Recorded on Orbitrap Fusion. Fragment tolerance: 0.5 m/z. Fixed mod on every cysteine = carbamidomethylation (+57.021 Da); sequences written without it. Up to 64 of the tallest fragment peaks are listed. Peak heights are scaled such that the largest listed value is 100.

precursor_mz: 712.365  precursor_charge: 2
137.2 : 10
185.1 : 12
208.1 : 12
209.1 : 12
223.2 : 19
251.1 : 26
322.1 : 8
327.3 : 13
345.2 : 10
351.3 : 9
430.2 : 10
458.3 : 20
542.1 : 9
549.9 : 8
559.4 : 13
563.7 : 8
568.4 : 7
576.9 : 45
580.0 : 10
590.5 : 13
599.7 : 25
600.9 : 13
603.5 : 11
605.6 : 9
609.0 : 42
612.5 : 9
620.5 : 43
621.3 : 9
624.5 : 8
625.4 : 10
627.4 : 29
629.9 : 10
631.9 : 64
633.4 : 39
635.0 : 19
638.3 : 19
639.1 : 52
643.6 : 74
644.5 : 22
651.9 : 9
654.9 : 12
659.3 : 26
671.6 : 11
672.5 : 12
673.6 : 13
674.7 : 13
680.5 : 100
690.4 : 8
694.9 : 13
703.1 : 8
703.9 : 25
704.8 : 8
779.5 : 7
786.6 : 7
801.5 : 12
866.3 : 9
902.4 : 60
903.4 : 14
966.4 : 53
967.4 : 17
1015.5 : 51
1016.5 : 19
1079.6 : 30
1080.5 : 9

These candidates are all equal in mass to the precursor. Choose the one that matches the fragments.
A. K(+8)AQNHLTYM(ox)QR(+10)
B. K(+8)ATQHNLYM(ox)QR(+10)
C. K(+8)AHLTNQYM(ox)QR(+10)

Candidate C.

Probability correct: 0.99
Assignments: 185.1 is y(1); 208.1 is b(2); 327.3 is b(3)-H2O; 345.2 is b(3); 430.2 is a(4); 458.3 is b(4); 559.4 is b(5); 609.0 is y(9)(2+); 620.5 is b(10)(2+); 801.5 is b(7); 966.4 is y(7); 967.4 is y(7) 13C; 1079.6 is y(8); 1080.5 is y(8) 13C